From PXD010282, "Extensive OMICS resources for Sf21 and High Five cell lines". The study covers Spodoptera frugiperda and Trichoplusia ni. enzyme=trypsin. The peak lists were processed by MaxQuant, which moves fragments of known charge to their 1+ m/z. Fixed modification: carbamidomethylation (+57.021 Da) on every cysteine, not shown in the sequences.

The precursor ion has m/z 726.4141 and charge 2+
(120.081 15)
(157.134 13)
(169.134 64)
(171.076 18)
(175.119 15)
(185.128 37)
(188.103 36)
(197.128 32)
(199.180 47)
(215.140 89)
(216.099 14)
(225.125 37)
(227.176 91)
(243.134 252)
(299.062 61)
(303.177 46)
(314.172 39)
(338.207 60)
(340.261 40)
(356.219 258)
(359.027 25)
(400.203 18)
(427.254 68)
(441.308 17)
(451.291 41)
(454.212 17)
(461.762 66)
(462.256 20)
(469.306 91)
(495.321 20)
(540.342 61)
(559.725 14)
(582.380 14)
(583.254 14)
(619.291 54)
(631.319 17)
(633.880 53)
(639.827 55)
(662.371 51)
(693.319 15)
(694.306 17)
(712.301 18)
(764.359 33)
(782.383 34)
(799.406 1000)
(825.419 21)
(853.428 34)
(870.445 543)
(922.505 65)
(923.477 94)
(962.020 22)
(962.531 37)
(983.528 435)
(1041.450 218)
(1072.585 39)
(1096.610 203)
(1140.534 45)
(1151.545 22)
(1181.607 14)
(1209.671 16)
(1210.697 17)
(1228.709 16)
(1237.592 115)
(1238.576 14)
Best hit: ELLLLAPAAQEQR
Certainty: high, 99%
Other possibilities: n/a
Theoretical neutral mass: 1450.8144 Da
Precursor mass error: -0.5 ppm
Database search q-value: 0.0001
From protein: Rho-associated protein kinase let-502 (LOC113493196, A0A7E5VF05)
Protein positions: 1282-1294
Observed mass: 1450.814 Da
Peak labels: int. LA-CO 157.13, y1 175.12, int. LA 185.13, int. LL-CO 199.18, a2 215.14, b2-H2O 225.13, int. LL 227.18, b2 243.13, y2 303.18, b3-H2O 338.21, int. LLL 340.26, b3 356.22, y7++ 400.20, a4 441.31, b4-H2O 451.29, b4 469.31, b5 582.38, y5 631.32, y7-NH3 782.38, y7 799.41, y8 870.45, y9 983.53, y10 1096.61